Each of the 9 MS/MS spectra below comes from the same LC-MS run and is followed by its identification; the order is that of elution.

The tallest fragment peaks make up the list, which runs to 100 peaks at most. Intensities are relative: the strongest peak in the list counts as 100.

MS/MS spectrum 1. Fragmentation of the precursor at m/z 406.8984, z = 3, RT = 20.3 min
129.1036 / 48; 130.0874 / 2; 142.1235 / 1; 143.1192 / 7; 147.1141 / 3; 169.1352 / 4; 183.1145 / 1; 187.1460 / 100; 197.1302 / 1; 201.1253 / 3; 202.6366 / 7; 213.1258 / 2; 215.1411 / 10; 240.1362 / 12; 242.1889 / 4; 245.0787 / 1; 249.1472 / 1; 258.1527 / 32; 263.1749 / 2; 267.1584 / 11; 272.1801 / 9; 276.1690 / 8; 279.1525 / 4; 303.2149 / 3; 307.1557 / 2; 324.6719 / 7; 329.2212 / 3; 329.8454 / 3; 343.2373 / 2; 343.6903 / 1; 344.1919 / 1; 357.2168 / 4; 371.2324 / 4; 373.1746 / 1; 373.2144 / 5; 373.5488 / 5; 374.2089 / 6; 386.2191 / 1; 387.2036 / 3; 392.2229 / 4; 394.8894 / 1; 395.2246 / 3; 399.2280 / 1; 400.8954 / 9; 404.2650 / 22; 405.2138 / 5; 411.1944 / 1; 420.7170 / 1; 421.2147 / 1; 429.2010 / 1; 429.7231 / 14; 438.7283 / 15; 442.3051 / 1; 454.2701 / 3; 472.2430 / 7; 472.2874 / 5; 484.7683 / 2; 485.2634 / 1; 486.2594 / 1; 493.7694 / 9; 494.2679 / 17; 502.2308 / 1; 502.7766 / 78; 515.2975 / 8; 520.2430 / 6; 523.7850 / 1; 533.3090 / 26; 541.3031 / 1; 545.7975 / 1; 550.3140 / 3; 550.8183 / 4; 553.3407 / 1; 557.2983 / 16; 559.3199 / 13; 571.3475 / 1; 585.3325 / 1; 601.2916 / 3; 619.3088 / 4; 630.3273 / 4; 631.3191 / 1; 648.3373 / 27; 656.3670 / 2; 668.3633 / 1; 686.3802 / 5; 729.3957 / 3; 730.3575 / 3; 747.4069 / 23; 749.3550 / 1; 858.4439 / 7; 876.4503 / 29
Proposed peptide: TLKEVDETRK
Probability correct: 99%
Marked peaks: y1-H2O at 129.1036 | y1-NH3 at 130.0874 | y1 at 147.1141 | a2 at 187.1460 | b2-H2O at 197.1302 | y3²⁺ at 202.6366 | b2 at 215.1411 | internal-LK at 242.1889 | internal-DE at 245.0787 | y4-H2O²⁺ at 258.1527 | y4²⁺ at 267.1584 | y2 at 303.2149 | y5²⁺ at 324.6719 | b3 at 343.2373 | b6²⁺ at 343.6903 | internal-KEV at 357.2168 | internal-LKE at 371.2324 | y9³⁺ at 373.2144 | y9³⁺ isotope at 373.5488 | y6²⁺ at 374.2089 | internal-ETR at 387.2036 | precursor-H2O³⁺ at 400.8954 | y3 at 404.2650 | y7-H2O²⁺ at 429.7231 | y7²⁺ at 438.7283 | b4-H2O at 454.2701 | internal-KEVD at 472.2430 | y8-H2O²⁺ at 493.7694 | y8-NH3²⁺ at 494.2679 | internal-DETR at 502.2308 | y8²⁺ at 502.7766 | y4-H2O at 515.2975 | y4 at 533.3090 | y9-H2O²⁺ at 550.3140 | y9-H2O²⁺ isotope at 550.8183 | b5-H2O at 553.3407 | y9²⁺ at 559.3199 | b5 at 571.3475 | y5-H2O at 630.3273 | y5 at 648.3373 | b6-H2O at 668.3633 | b6 at 686.3802 | y6-H2O at 729.3957 | y6 at 747.4069 | y7-H2O at 858.4439 | y7 at 876.4503

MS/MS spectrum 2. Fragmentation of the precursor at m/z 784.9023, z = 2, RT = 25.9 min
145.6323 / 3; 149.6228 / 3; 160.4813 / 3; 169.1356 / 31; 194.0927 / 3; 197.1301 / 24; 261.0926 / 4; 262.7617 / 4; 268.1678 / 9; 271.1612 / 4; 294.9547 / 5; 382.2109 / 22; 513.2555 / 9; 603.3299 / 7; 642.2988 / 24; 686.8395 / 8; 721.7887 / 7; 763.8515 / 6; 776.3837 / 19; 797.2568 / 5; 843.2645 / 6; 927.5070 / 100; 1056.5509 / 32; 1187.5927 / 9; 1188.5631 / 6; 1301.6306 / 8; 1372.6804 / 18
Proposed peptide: PVANMEPVQGENKR
Probability correct: 90%
Marked peaks: a2 at 169.1356 | b2 at 197.1301 | internal-ME at 261.0926 | b3 at 268.1678 | b4 at 382.2109 | b5 at 513.2555 | y5 at 603.3299 | b6 at 642.2988 | y12²⁺ at 686.8395 | precursor-NH3²⁺ at 776.3837 | y8 at 927.5070 | y9 at 1056.5509 | y10 at 1187.5927 | y11 at 1301.6306 | y12 at 1372.6804

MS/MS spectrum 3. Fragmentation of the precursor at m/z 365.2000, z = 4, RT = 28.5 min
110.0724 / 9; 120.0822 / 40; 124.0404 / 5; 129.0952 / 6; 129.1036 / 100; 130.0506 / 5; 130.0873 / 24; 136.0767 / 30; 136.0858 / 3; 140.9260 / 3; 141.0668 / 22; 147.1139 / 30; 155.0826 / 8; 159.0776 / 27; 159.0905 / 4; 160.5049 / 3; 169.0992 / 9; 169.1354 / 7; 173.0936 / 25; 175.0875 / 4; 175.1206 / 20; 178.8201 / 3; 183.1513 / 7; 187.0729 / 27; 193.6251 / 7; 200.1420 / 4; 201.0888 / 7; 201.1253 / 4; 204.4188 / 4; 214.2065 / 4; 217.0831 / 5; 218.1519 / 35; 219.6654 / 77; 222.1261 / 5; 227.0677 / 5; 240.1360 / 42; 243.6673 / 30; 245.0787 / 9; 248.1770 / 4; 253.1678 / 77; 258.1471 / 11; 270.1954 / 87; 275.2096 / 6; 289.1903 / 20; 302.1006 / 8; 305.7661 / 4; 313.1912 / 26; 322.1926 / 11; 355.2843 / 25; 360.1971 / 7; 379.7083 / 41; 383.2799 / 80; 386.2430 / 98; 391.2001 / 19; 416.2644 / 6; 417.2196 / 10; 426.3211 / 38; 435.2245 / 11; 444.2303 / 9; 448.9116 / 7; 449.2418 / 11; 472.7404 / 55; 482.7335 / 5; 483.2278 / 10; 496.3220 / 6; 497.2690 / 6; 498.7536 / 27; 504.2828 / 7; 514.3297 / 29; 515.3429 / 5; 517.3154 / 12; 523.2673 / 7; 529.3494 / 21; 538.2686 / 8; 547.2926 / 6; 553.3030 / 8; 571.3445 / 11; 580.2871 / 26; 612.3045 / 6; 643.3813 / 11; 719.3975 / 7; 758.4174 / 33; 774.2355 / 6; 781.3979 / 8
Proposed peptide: IRLMGEDEKPAAK
Probability correct: 90%
Marked peaks: y1-H2O at 129.1036 | y1-NH3 at 130.0873 | y1 at 147.1139 | internal-GE-CO at 159.0776 | internal-PA at 169.0992 | internal-GE at 187.0729 | y4²⁺ at 193.6251 | y2-H2O at 200.1420 | y2-NH3 at 201.1253 | internal-ED-CO at 217.0831 | y2 at 218.1519 | internal-ED-H2O at 227.0677 | internal-PAA at 240.1360 | internal-ED at 245.0787 | b2-NH3 at 253.1678 | internal-EK at 258.1471 | b2 at 270.1954 | y3 at 289.1903 | internal-GED at 302.1006 | y6-H2O²⁺ at 313.1912 | y6²⁺ at 322.1926 | a3 at 355.2843 | y7²⁺ at 379.7083 | b3 at 383.2799 | y4 at 386.2430 | y8-H2O²⁺ at 435.2245 | y8²⁺ at 444.2303 | y12³⁺ at 448.9116 | y12³⁺ isotope at 449.2418 | y9²⁺ at 472.7404 | b4 at 514.3297 | y10²⁺ at 538.2686 | b5 at 571.3445 | b11-NH3²⁺ at 612.3045 | y6 at 643.3813 | y7 at 758.4174

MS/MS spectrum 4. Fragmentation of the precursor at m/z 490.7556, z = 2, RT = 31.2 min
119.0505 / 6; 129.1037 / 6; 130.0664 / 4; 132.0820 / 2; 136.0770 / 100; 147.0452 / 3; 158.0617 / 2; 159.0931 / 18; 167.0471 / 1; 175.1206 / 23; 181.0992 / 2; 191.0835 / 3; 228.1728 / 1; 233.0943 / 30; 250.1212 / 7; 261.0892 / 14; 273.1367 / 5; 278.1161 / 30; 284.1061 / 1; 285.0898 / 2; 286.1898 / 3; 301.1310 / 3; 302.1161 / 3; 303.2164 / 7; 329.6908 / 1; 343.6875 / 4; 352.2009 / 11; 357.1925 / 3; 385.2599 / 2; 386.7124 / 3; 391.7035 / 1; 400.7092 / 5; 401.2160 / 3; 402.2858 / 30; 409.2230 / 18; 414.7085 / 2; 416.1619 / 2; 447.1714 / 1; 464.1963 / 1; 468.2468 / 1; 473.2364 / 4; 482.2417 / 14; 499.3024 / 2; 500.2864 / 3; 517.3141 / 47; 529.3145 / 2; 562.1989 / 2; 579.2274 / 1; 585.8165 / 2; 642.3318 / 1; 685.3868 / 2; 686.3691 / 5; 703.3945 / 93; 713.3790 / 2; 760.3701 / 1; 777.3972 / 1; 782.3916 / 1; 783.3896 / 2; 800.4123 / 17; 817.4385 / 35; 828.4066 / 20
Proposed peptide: YNWDVKR
Probability correct: 99%
Marked peaks: Y immonium at 136.0770 | W immonium at 159.0931 | y1 at 175.1206 | internal-VK at 228.1728 | a2 at 250.1212 | b2-NH3 at 261.0892 | internal-NW-CO at 273.1367 | b2 at 278.1161 | y2-NH3 at 286.1898 | internal-NW at 301.1310 | internal-WD at 302.1161 | y2 at 303.2164 | y5-NH3²⁺ at 343.6875 | y5²⁺ at 352.2009 | y3-NH3 at 385.2599 | y6-NH3²⁺ at 400.7092 | y3 at 402.2858 | y6²⁺ at 409.2230 | internal-NWD at 416.1619 | b3-NH3 at 447.1714 | b3 at 464.1963 | precursor-NH3²⁺ at 482.2417 | y4-H2O at 499.3024 | y4-NH3 at 500.2864 | y4 at 517.3141 | b4-NH3 at 562.1989 | b4 at 579.2274 | y5-H2O at 685.3868 | y5-NH3 at 686.3691 | y5 at 703.3945 | y6-NH3 at 800.4123 | y6 at 817.4385

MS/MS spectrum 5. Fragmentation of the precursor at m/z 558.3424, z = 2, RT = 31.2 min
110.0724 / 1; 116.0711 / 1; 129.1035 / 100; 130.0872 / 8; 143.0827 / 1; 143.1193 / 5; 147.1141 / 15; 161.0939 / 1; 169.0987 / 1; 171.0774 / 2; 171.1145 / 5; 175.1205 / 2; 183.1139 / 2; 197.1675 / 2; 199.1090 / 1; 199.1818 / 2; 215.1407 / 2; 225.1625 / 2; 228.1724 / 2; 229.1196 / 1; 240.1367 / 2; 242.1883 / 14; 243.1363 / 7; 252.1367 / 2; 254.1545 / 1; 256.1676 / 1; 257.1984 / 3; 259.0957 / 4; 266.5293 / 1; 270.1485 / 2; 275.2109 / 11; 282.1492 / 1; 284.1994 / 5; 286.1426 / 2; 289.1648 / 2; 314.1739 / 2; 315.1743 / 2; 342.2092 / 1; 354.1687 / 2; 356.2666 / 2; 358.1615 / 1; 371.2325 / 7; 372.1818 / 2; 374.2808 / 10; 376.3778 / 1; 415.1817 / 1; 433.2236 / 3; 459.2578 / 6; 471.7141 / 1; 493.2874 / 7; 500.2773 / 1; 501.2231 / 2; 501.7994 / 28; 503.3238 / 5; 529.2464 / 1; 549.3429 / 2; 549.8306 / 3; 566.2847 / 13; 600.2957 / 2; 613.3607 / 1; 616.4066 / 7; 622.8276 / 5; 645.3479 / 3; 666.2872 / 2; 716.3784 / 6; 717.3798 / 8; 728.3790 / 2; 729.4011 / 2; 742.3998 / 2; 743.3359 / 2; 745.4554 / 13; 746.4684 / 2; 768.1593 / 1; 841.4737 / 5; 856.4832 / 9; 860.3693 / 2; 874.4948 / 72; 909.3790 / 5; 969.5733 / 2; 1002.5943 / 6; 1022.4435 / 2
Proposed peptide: LKEEIEVKK
Probability correct: 99%
Marked peaks: y1-H2O at 129.1035 | y1-NH3 at 130.0872 | y1 at 147.1141 | internal-EI-CO at 215.1407 | b2-NH3 at 225.1625 | internal-VK at 228.1724 | internal-EV at 229.1196 | b2 at 242.1883 | internal-EI at 243.1363 | y2-H2O at 257.1984 | internal-EE at 259.0957 | y2 at 275.2109 | internal-EEI-H2O at 354.1687 | y3-H2O at 356.2666 | b3 at 371.2325 | internal-EEI at 372.1818 | y3 at 374.2808 | y8-NH3²⁺ at 493.2874 | b4 at 500.2773 | internal-EEIE at 501.2231 | y8²⁺ at 501.7994 | y4 at 503.3238 | precursor-H2O²⁺ at 549.3429 | precursor-NH3²⁺ at 549.8306 | b5 at 613.3607 | y5 at 616.4066 | b6 at 742.3998 | y6 at 745.4554 | b7 at 841.4737 | y7-H2O at 856.4832 | y7 at 874.4948 | b8 at 969.5733 | y8 at 1002.5943

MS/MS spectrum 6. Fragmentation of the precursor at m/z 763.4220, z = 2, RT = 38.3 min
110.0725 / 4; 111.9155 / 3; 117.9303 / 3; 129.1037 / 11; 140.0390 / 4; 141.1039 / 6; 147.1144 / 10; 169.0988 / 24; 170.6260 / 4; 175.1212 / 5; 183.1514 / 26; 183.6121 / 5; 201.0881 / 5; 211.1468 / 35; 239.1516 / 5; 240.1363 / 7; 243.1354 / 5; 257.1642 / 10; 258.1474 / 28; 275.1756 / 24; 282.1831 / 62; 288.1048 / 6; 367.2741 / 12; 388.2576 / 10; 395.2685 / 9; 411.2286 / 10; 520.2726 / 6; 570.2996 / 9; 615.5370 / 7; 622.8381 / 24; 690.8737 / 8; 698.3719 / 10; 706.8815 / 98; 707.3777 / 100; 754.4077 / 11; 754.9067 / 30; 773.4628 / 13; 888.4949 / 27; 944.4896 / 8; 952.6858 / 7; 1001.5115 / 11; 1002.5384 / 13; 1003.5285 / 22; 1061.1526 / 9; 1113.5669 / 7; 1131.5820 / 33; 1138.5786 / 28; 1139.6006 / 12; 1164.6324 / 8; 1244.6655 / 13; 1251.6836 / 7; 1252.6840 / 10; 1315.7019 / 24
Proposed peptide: LPALENN[Deamidated]KEQIQK
Probability correct: 95%
Marked peaks: y1-H2O at 129.1037 | internal-PA-CO at 141.1039 | y1 at 147.1144 | internal-PA at 169.0988 | a2 at 183.1514 | b2 at 211.1468 | internal-LE at 243.1354 | y2-H2O at 257.1642 | y2-NH3 at 258.1474 | y2 at 275.1756 | b3 at 282.1831 | a4 at 367.2741 | y3 at 388.2576 | b4 at 395.2685 | internal-PALE at 411.2286 | y10²⁺ at 622.8381 | y12-NH3²⁺ at 698.3719 | y12²⁺ at 706.8815 | y12²⁺ isotope at 707.3777 | precursor-H2O²⁺ at 754.4077 | precursor-NH3²⁺ at 754.9067 | y6 at 773.4628 | y7 at 888.4949 | y8 at 1002.5384 | y9-H2O at 1113.5669 | y9 at 1131.5820 | b10 at 1138.5786 | y10 at 1244.6655 | b11 at 1251.6836 | b11 isotope at 1252.6840 | y11 at 1315.7019

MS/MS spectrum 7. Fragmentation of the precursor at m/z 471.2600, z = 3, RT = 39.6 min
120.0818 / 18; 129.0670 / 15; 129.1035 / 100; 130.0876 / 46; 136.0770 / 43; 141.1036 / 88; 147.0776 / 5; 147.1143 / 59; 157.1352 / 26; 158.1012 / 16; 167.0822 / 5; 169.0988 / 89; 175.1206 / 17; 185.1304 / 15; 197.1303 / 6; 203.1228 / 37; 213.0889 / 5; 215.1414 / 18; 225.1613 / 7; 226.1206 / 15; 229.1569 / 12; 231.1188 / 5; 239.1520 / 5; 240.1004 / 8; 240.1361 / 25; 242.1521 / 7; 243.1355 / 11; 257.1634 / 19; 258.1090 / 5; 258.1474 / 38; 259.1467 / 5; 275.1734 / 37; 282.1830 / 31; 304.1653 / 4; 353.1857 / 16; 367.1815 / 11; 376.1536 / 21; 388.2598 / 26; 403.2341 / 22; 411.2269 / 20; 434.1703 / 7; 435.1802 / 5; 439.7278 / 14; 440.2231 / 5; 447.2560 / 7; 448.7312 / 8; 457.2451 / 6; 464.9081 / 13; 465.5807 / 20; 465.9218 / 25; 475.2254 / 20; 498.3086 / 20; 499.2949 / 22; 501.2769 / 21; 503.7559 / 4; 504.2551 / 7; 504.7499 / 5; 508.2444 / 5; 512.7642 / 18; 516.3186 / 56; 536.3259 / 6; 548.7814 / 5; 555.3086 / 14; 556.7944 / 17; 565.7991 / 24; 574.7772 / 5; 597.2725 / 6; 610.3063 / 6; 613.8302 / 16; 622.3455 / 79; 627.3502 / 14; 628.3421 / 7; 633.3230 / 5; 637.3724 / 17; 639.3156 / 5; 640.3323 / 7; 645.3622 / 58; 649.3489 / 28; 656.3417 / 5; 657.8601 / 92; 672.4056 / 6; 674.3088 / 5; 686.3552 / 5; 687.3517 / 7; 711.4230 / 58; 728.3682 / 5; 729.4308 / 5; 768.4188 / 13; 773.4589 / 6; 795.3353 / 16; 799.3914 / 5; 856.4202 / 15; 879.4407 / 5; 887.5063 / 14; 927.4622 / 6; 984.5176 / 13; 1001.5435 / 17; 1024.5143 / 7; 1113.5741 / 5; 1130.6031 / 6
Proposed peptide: PALENNKEQIQK
Probability correct: 99%
Marked peaks: y1-H2O at 129.1035 | y1-NH3 at 130.0876 | a2 at 141.1036 | y1 at 147.1143 | internal-AL-CO at 157.1352 | b2 at 169.0988 | internal-AL at 185.1304 | internal-LE-CO at 215.1414 | internal-EQ-H2O at 240.1004 | internal-QI at 242.1521 | internal-LE at 243.1355 | y2-H2O at 257.1634 | internal-EQ at 258.1090 | y2-NH3 at 258.1474 | y2 at 275.1734 | b3 at 282.1830 | y3 at 388.2598 | b4 at 411.2269 | b8-H2O²⁺ at 439.7278 | b8²⁺ at 448.7312 | precursor-NH3³⁺ at 465.5807 | y4-H2O at 498.3086 | y4-NH3 at 499.2949 | y8²⁺ at 501.2769 | b9-H2O²⁺ at 503.7559 | b5-NH3 at 508.2444 | b9²⁺ at 512.7642 | y4 at 516.3186 | y9-H2O²⁺ at 556.7944 | y9²⁺ at 565.7991 | y10-NH3²⁺ at 613.8302 | y10²⁺ at 622.3455 | y5-H2O at 627.3502 | y5-NH3 at 628.3421 | b6 at 639.3156 | y5 at 645.3622 | y11-NH3²⁺ at 649.3489 | y11²⁺ at 657.8601 | y6 at 773.4589 | y7 at 887.5063 | y8-NH3 at 984.5176 | y8 at 1001.5435 | b9 at 1024.5143

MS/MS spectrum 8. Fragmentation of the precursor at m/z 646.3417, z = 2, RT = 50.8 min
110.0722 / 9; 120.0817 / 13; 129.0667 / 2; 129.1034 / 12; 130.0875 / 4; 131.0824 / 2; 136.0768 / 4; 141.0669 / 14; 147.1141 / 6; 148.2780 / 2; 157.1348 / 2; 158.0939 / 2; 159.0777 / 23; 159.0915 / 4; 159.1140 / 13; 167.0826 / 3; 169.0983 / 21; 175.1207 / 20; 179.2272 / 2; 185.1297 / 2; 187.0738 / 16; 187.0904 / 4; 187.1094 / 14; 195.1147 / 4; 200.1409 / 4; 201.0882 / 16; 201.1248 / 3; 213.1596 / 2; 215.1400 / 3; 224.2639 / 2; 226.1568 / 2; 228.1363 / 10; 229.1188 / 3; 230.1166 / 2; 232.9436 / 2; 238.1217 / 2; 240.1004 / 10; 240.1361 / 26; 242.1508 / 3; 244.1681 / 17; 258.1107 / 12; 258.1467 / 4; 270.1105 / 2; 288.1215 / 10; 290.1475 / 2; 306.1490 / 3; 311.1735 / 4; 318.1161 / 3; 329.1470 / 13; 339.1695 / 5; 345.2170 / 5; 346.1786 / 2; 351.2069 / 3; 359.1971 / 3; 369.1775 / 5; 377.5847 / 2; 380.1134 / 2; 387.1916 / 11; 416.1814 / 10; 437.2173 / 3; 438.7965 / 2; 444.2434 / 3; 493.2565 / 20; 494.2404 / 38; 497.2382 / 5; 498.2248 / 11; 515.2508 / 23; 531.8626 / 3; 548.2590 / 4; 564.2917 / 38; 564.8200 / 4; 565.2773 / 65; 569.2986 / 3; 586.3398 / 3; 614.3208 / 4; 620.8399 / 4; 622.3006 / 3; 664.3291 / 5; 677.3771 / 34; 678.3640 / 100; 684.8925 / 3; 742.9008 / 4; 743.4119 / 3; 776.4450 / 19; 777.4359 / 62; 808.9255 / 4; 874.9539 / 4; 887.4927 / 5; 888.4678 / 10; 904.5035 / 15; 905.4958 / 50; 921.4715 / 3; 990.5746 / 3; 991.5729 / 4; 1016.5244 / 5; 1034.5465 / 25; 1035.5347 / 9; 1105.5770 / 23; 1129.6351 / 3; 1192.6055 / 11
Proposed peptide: VSAEQVIAGFN[Deamidated]R
Probability correct: 99%
Marked peaks: F immonium at 120.0817 | internal-AG at 129.0667 | internal-SA-CO at 131.0824 | internal-SA-H2O at 141.0669 | internal-IA-CO at 157.1348 | y1-NH3 at 158.0939 | internal-SA at 159.0777 | a2 at 159.1140 | b2-H2O at 169.0983 | y1 at 175.1207 | internal-IA at 185.1297 | b2 at 187.1094 | internal-QV-CO at 200.1409 | internal-AE at 201.0882 | internal-VI at 213.1596 | internal-QV at 228.1363 | internal-EQ-CO at 230.1166 | internal-EQ-H2O at 240.1004 | b3-H2O at 240.1361 | internal-IAG at 242.1508 | internal-EQ at 258.1107 | b3 at 258.1467 | internal-SAE-H2O at 270.1105 | internal-SAE at 288.1215 | y2 at 290.1475 | internal-AEQ at 329.1470 | a4 at 359.1971 | b4-H2O at 369.1775 | b4 at 387.1916 | internal-SAEQ at 416.1814 | y3 at 437.2173 | y4 at 494.2404 | b5-H2O at 497.2382 | b5-NH3 at 498.2248 | b5 at 515.2508 | y5 at 565.2773 | b6 at 614.3208 | y6 at 678.3640 | y7 at 777.4359 | y8-NH3 at 888.4678 | y8 at 905.4958 | y9-H2O at 1016.5244 | y9 at 1034.5465 | y10 at 1105.5770 | y11 at 1192.6055

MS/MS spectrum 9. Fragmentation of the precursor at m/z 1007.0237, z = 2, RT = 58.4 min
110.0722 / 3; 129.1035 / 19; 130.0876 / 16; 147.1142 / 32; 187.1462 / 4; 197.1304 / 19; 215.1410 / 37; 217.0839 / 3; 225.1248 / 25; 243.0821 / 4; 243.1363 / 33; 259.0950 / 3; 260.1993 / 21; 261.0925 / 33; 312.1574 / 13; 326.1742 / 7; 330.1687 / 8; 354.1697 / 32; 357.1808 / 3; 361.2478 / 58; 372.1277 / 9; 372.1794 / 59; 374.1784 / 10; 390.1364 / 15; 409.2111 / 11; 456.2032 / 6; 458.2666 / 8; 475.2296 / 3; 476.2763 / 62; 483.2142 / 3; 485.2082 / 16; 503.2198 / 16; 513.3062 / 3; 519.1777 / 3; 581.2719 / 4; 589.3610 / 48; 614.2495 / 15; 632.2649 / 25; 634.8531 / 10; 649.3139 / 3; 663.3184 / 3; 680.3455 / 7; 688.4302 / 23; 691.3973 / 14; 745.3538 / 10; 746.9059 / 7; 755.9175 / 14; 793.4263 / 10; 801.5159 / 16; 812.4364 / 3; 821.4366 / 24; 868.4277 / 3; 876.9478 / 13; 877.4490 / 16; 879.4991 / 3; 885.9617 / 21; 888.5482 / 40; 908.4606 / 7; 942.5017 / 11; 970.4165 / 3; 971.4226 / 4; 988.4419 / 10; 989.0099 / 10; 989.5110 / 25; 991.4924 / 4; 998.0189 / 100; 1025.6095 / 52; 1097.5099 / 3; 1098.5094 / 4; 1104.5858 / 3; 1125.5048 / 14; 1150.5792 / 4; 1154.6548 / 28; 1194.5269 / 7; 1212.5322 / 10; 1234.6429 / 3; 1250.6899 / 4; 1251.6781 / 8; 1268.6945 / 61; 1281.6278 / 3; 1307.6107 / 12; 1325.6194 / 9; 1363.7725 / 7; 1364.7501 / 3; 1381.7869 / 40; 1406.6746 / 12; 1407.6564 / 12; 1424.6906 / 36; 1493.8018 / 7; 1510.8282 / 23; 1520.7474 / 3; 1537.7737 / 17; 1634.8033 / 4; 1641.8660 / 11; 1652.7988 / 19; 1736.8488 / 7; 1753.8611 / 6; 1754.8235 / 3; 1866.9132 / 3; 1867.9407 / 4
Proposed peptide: ELEMELNEHSLVIDTLK
Probability correct: 99%
Marked peaks: H immonium at 110.0722 | y1-H2O at 129.1035 | y1-NH3 at 130.0876 | y1 at 147.1142 | a2 at 215.1410 | internal-DT at 217.0839 | b2-H2O at 225.1248 | internal-EM-H2O at 243.0821 | b2 at 243.1363 | y2 at 260.1993 | internal-EM at 261.0925 | internal-IDT-H2O at 312.1574 | internal-IDT at 330.1687 | b3-H2O at 354.1697 | internal-ELN at 357.1808 | y3 at 361.2478 | internal-EME-H2O at 372.1277 | b3 at 372.1794 | internal-LEM at 374.1784 | internal-EME at 390.1364 | y4-H2O at 458.2666 | a4 at 475.2296 | y4 at 476.2763 | b4-H2O at 485.2082 | b4 at 503.2198 | y9²⁺ at 513.3062 | y5 at 589.3610 | b5-H2O at 614.2495 | b5 at 632.2649 | y11²⁺ at 634.8531 | b11²⁺ at 663.3184 | y6 at 688.4302 | y12²⁺ at 691.3973 | b6 at 745.3538 | y13-H2O²⁺ at 746.9059 | y13²⁺ at 755.9175 | y7 at 801.5159 | y14-H2O²⁺ at 812.4364 | y14²⁺ at 821.4366 | b15-H2O²⁺ at 868.4277 | y15-H2O²⁺ at 876.9478 | y15-NH3²⁺ at 877.4490 | y15²⁺ at 885.9617 | y8 at 888.5482 | y16²⁺ at 942.5017 | b8 at 988.4419 | precursor-H2O²⁺ at 998.0189 | y9 at 1025.6095 | a9 at 1097.5099 | a9 isotope at 1098.5094 | b9 at 1125.5048 | y10 at 1154.6548 | b10-H2O at 1194.5269 | b10 at 1212.5322 | y11-H2O at 1250.6899 | y11-NH3 at 1251.6781 | y11 at 1268.6945 | b11-H2O at 1307.6107 | b11 at 1325.6194 | y12-H2O at 1363.7725 | y12-NH3 at 1364.7501 | y12 at 1381.7869 | b12-H2O at 1406.6746 | b12-NH3 at 1407.6564 | b12 at 1424.6906 | y13-NH3 at 1493.8018 | y13 at 1510.8282 | b13-NH3 at 1520.7474 | b13 at 1537.7737 | b14-H2O at 1634.8033 | y14 at 1641.8660 | b14 at 1652.7988 | b15 at 1753.8611

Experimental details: Sample species: Homo sapiens. Ions fragmented via HCD.